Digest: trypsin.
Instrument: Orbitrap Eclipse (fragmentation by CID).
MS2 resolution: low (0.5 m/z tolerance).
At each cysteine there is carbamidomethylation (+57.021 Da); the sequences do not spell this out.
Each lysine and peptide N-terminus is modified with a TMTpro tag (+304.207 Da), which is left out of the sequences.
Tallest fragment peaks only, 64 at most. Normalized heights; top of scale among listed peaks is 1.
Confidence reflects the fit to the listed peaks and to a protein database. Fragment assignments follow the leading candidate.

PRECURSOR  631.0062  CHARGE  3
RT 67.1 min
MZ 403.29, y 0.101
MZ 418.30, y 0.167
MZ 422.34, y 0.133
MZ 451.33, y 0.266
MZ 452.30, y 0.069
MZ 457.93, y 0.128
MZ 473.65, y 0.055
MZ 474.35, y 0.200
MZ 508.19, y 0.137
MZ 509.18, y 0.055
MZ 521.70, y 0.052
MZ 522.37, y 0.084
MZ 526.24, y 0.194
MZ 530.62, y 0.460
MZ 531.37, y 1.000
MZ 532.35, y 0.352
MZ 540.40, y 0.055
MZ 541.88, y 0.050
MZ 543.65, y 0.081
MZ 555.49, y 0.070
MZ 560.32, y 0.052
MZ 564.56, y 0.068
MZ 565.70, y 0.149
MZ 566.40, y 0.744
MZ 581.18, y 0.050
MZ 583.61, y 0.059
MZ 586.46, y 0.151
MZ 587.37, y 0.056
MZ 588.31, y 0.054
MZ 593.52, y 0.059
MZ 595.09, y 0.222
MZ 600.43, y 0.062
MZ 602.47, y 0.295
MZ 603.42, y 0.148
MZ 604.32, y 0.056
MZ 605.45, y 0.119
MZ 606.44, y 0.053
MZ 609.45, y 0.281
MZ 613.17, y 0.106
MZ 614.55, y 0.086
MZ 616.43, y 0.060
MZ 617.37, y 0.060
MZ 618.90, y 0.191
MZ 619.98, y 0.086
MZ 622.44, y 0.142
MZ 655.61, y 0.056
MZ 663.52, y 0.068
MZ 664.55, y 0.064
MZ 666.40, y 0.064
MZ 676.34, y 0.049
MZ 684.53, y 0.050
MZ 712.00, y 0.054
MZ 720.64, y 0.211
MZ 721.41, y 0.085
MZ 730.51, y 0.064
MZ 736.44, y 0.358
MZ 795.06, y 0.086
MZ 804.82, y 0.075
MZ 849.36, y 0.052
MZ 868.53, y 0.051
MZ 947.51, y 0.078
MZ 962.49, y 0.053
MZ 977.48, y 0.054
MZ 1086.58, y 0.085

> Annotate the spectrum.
{"b1": 418.30, "b6^2": 457.93, "b2": 531.37, "b2 isotope": 532.35, "y4": 560.32, "b8^2": 586.46, "b3": 602.47, "b3 isotope": 603.42, "b9^2": 666.40, "b11^2": 795.06, "y6": 849.36, "y7": 977.48}

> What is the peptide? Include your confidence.
LLAQLAQECQEQR
Chance of being right: 99%

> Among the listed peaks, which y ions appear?
y4, y6 and y7.